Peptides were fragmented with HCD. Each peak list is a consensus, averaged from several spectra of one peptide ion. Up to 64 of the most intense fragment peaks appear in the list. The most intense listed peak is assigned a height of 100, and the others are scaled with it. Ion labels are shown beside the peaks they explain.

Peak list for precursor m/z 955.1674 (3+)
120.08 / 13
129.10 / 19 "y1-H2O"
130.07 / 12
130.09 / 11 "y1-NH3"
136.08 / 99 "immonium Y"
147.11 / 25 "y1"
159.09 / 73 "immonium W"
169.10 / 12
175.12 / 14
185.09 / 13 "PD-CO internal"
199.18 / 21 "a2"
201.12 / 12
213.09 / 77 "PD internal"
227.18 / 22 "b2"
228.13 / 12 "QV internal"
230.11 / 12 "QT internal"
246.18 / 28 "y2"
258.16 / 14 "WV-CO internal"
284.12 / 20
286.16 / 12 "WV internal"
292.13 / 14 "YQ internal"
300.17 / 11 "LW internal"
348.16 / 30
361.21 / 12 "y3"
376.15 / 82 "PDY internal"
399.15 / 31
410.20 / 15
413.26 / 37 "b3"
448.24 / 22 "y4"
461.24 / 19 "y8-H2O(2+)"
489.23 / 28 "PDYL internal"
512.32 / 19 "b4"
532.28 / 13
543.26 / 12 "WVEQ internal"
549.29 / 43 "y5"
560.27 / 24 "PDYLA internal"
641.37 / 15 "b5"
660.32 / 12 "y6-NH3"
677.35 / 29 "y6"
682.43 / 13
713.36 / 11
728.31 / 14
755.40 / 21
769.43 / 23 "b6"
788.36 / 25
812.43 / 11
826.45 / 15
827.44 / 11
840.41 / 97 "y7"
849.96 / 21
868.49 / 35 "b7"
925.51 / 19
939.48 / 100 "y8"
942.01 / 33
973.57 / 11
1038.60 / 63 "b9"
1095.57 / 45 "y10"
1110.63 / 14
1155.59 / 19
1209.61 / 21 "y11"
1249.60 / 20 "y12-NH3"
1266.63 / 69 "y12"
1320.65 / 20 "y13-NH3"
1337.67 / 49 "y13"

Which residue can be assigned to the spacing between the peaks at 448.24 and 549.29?
The spacing of 101.05 matches threonine (T), whose residue mass is 101.05.

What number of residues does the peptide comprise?
26 amino acid residues.

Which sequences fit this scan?
1. LLWVEQVAVPDYLAGNGVVYQTSDVK | 0.99

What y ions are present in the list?
y1, y2, y3, y4, y5, y6, y7, y8, y10, y11, y12 and y13.

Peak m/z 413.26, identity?
The signal at m/z 413.26 corresponds to b3, namely the first 3 residues (LLW), charge 1+.